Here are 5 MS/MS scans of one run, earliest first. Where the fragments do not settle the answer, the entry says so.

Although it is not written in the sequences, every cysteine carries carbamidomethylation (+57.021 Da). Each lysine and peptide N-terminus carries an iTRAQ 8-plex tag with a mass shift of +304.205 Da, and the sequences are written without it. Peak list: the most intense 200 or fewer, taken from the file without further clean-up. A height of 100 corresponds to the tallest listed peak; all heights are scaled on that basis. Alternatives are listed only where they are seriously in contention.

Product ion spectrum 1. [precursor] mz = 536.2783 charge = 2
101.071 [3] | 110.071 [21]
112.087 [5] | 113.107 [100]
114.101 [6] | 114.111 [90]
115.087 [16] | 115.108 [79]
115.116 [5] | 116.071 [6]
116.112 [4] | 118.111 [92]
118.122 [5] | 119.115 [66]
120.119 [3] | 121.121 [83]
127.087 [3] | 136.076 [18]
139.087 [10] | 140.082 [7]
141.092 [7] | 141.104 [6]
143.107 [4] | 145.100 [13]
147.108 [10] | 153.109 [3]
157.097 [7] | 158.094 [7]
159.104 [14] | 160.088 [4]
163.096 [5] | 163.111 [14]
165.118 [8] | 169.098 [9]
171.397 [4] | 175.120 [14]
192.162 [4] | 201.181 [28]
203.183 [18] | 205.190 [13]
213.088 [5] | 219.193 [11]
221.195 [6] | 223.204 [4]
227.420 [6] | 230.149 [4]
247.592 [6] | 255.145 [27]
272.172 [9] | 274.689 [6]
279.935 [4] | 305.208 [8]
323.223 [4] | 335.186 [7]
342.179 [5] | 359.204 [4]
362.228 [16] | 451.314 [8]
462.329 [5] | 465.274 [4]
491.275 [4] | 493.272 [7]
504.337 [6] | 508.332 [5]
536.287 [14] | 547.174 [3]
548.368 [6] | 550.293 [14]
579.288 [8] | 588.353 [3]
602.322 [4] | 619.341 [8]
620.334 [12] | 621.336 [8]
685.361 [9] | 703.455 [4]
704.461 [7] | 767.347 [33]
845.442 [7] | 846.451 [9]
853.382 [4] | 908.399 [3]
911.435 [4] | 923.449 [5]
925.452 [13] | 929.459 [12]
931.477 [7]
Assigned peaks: y1 = 175.12 | y2 = 272.17 | y3 = 359.20 | y5 = 579.29 | b1 = 362.23 | b2 = 493.27 | b3 = 550.29 | y1-NH3 = 158.09 | y2-NH3 = 255.15 | y3-NH3 = 342.18 | a2 = 465.27 | imm R-NH3 = 112.09 | imm Y = 136.08 | tag reporter = 113.11 | tag reporter = 114.11 | tag reporter = 115.11 | tag reporter = 115.12 | tag reporter = 116.11 | tag reporter = 118.11 | tag reporter = 118.12 | tag reporter = 119.12 | tag reporter = 120.12 | tag reporter = 121.12
Hits: {"GMGYSPR": "75%"}

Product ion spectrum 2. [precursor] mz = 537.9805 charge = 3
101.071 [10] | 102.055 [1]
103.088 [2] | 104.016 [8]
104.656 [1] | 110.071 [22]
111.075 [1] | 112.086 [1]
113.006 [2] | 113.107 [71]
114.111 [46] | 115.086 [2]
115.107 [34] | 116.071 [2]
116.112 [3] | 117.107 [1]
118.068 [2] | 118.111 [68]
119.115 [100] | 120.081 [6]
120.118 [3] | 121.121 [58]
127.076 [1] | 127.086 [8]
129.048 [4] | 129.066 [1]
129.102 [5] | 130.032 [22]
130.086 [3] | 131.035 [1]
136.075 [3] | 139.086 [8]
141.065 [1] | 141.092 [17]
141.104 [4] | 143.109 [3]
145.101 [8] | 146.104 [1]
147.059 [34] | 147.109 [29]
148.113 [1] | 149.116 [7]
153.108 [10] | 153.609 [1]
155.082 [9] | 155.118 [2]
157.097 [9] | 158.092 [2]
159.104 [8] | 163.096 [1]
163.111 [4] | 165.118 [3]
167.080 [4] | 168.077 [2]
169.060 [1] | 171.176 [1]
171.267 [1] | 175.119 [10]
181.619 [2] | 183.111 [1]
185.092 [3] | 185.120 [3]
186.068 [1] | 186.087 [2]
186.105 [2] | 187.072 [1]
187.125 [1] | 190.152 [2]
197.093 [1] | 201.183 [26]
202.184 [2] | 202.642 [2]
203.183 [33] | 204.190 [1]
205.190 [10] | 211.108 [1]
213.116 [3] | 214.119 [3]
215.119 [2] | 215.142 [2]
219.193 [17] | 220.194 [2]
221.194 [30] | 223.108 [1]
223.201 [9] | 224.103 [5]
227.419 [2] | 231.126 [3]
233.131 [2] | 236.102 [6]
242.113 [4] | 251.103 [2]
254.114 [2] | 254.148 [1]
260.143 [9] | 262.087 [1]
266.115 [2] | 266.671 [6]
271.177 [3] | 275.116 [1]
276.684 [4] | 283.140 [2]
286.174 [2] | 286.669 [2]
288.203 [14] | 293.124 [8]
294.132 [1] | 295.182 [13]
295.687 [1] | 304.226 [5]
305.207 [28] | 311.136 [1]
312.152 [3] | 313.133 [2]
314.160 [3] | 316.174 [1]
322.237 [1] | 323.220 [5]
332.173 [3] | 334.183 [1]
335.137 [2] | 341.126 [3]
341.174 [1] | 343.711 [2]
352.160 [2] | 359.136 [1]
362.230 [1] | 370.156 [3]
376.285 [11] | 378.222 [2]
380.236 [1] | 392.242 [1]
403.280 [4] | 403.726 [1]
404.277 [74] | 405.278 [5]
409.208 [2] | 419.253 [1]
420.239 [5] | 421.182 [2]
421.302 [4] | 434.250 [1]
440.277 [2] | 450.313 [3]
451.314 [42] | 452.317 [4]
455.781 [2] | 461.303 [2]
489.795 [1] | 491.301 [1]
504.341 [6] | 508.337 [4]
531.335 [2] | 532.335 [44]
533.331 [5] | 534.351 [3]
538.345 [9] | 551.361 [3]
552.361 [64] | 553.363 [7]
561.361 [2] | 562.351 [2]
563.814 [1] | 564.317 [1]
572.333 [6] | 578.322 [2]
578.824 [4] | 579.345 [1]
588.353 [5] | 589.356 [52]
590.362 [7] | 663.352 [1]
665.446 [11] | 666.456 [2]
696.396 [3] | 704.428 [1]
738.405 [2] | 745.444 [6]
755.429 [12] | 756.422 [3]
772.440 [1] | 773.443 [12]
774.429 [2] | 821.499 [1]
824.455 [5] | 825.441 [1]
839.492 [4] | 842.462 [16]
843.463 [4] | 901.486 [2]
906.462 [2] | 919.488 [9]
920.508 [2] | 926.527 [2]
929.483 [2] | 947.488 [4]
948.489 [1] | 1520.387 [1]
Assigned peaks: y1 = 451.31 | y2 = 508.34 | b1 = 362.23 | b2 = 419.25 | b3 = 532.34 | b4 = 589.36 | a3 = 504.34 | a4 = 561.36 | imm R-NH3 = 112.09 | tag reporter = 113.11 | tag reporter = 114.11 | tag reporter = 115.11 | tag reporter = 116.11 | tag reporter = 117.11 | tag reporter = 118.11 | tag reporter = 119.12 | tag reporter = 120.12 | tag reporter = 121.12 | y1+i = 452.32 | b4+i = 590.36
Hits: {"GGLGPRMMGK": "60%"}

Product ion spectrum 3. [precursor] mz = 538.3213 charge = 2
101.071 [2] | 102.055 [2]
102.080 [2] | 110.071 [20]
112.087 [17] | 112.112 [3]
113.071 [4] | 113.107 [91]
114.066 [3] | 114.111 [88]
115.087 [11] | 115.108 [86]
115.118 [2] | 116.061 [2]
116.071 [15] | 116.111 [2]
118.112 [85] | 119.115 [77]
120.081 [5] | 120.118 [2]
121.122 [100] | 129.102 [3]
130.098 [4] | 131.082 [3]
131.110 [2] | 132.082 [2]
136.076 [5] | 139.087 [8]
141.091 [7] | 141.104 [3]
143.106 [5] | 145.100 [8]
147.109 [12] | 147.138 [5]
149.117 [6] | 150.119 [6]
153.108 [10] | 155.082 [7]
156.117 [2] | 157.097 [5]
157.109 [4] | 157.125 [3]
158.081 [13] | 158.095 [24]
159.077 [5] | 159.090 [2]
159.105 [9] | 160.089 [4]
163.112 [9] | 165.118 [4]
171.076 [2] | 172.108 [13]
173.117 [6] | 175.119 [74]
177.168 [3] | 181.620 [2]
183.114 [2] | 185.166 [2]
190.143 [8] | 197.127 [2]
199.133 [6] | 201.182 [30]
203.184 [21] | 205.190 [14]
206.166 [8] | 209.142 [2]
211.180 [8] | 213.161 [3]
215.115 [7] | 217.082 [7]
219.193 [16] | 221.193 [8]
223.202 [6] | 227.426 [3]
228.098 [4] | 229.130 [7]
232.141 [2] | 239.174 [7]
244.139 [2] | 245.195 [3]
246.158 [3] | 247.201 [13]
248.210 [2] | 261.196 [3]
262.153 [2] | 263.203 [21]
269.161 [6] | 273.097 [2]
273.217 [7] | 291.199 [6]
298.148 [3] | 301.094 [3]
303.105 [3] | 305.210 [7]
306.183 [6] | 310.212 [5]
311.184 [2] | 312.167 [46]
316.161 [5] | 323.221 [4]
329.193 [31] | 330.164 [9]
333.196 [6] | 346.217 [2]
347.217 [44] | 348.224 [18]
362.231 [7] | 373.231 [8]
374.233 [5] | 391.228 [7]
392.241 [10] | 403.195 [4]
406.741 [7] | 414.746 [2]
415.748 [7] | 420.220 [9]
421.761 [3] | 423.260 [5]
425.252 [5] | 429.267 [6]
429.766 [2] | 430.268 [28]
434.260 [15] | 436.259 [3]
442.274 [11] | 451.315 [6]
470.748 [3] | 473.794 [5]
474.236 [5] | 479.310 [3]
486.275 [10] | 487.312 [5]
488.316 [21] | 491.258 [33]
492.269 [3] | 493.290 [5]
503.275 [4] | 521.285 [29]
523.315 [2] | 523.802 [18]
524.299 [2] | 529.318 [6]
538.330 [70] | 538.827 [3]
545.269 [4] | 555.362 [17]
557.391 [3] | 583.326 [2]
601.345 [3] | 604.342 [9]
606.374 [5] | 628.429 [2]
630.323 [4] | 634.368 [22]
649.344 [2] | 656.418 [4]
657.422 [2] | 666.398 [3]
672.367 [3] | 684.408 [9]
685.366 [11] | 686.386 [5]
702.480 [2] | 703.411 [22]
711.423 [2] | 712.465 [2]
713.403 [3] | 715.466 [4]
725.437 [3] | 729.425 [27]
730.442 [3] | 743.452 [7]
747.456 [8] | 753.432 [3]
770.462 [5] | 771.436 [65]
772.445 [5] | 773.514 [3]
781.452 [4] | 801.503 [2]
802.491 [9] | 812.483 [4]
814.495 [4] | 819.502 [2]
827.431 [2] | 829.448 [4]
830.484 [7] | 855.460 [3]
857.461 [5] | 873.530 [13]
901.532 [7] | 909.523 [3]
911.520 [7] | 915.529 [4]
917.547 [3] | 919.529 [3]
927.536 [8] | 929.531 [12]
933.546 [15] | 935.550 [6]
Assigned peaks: y1 = 175.12 | y2 = 232.14 | y3 = 329.19 | y4 = 442.27 | y5 = 555.36 | y6 = 684.41 | b1 = 392.24 | b2 = 521.29 | b3 = 634.37 | b4 = 747.46 | b6 = 901.53 | y1-H2O = 157.11 | y1-NH3 = 158.10 | y2-NH3 = 215.12 | y3-H2O = 311.18 | y3-NH3 = 312.17 | y4-NH3 = 425.25 | y6-H2O = 666.40 | b2-H2O = 503.28 | a2 = 493.29 | a3 = 606.37 | a6 = 873.53 | precursor-H2O^2 = 529.32 | imm E = 102.06 | imm R-NH3 = 112.09 | cleaved tag = 305.21 | tag reporter = 113.11 | tag reporter = 114.11 | tag reporter = 115.11 | tag reporter = 115.12 | tag reporter = 116.11 | tag reporter = 118.11 | tag reporter = 119.12 | tag reporter = 120.12 | tag reporter = 121.12
Hits: {"SEILPGR": "50%"}

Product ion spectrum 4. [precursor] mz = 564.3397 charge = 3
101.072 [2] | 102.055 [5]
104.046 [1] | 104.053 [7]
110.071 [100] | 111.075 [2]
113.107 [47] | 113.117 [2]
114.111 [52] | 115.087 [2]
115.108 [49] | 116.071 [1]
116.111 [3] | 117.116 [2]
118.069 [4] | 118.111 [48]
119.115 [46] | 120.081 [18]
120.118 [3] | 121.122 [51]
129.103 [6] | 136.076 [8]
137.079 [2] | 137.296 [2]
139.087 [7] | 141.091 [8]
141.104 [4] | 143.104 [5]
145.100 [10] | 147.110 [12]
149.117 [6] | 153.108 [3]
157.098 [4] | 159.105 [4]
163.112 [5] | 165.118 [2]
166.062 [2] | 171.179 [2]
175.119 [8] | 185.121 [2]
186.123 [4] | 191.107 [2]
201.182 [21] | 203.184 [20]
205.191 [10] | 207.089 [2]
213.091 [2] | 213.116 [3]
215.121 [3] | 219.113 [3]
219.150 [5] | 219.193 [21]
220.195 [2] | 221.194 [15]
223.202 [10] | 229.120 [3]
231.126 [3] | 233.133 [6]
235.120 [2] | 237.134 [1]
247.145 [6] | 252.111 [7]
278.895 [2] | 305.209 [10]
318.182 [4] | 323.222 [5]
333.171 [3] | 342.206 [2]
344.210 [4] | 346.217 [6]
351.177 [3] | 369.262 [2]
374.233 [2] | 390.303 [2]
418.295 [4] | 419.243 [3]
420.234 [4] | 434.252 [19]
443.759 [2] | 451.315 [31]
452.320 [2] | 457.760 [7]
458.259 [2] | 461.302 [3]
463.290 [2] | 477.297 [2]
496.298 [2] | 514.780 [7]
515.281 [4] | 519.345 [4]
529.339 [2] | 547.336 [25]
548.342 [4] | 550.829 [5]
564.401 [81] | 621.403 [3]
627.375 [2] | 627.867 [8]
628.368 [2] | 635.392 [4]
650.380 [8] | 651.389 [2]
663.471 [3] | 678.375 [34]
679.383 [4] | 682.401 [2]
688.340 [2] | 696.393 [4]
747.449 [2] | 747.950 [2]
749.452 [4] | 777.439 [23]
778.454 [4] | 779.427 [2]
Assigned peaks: y1 = 451.32 | y3 = 663.47 | b1 = 434.25 | b2 = 547.34 | b3 = 678.38 | b4 = 777.44 | b5^2 = 457.76 | b6^2 = 514.78 | a2 = 519.35 | a3 = 650.38 | a4 = 749.45 | internal VH = 237.13 | internal VHN = 351.18 | imm E = 102.06 | imm M = 104.05 | imm H = 110.07 | cleaved tag = 305.21 | tag reporter = 113.11 | tag reporter = 113.12 | tag reporter = 114.11 | tag reporter = 115.11 | tag reporter = 116.11 | tag reporter = 117.12 | tag reporter = 118.11 | tag reporter = 119.12 | tag reporter = 120.12 | tag reporter = 121.12 | imm H+i = 111.08 | y1+i = 452.32 | b5^2+i = 458.26 | b6^2+i = 515.28 | b2+i = 548.34 | a3+i = 651.39 | b3+i = 679.38
Hits: {"ELMVHNVLK": "70%"}

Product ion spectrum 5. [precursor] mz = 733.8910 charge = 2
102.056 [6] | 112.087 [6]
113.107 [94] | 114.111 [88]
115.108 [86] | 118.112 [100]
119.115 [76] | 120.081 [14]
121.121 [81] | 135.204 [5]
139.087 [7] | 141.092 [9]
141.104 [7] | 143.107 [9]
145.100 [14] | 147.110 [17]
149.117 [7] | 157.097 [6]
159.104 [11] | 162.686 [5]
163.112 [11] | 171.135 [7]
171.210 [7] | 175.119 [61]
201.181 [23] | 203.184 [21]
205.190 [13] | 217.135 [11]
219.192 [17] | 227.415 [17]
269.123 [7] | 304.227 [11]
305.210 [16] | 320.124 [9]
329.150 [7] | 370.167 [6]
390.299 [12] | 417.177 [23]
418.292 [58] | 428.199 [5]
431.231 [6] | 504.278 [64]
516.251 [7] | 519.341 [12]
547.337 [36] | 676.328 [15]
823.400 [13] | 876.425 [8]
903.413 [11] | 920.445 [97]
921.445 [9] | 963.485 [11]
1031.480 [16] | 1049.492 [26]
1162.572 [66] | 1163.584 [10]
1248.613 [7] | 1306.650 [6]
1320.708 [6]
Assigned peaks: y1 = 175.12 | y4 = 504.28 | y6 = 676.33 | y7 = 823.40 | y8 = 920.45 | y9 = 1049.49 | b1 = 418.29 | b2 = 547.34 | y8-NH3 = 903.41 | y9-H2O = 1031.48 | y9-H2O^2 = 516.25 | a1 = 390.30 | a2 = 519.34 | internal FGD = 320.12 | internal PFGD = 417.18 | imm E = 102.06 | imm R-NH3 = 112.09 | cleaved tag = 305.21 | tag reporter = 113.11 | tag reporter = 114.11 | tag reporter = 115.11 | tag reporter = 118.11 | tag reporter = 119.12 | tag reporter = 121.12 | y8+i = 921.45
Hits: {"LEPFGDVTER": "90%"}
Modifications: only the fixed ones; Chemical formula: C58[13C]7H103N16[15N]O21; Precursor mass error: -3.1 ppm; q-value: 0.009; From protein: Polypeptide N-acetylgalactosaminyltransferase (GALNT12, A0A8C2NSU7)

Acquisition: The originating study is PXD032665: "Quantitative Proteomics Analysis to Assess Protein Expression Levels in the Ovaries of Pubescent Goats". This sample is of Capra hircus origin. The study compares ovarian protein abundance between prepubertal and pubertal goats of an indigenous breed to find proteins linked to puberty onset. Left ovaries from three prepubertal and three pubertal goats were labelled with iTRAQ, pooled and analysed together by LC-MS/MS. The sample: strain: Anhui white goat; material: ovary; itraq mix: prepubertal and pubertal ovaries. Digest: trypsin. Measured on Q Exactive HF.